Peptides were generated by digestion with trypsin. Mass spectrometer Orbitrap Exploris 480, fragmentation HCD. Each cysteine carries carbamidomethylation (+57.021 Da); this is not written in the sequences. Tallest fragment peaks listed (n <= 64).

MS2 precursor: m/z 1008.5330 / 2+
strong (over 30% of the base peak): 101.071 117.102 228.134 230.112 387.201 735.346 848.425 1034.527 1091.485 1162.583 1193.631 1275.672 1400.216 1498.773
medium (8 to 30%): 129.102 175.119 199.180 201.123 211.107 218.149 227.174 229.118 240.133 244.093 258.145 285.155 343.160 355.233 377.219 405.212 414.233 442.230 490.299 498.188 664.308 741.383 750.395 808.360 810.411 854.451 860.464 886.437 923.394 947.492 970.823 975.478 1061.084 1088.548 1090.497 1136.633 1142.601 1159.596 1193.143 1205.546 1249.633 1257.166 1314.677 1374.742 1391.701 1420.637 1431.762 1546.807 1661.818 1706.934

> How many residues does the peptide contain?
Peptide length = 18 residues.

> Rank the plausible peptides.
ILQDN(+0.98)GVLQSVIASCLER - 90%

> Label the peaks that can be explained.
Q immonium (101.07) | y1 (175.12) | a2 (199.18) | b2 (227.17) | b3 (355.23) | y5 (664.31) | y6 (735.35) | b7 (741.38) | y7 (848.43) | b8 (854.45) | y16-H2O++ (886.44) | y8 (947.49) | y9 (1034.53) | y10 (1162.58) | y11 (1275.67) | y12 (1374.74) | y13 (1431.76) | y14 (1546.81) | y15 (1661.82)

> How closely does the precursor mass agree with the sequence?
The expected m/z is 1008.5251, making the error +7.8 ppm.

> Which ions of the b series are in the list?
b2, b3, b7 and b8.

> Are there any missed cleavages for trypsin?
No.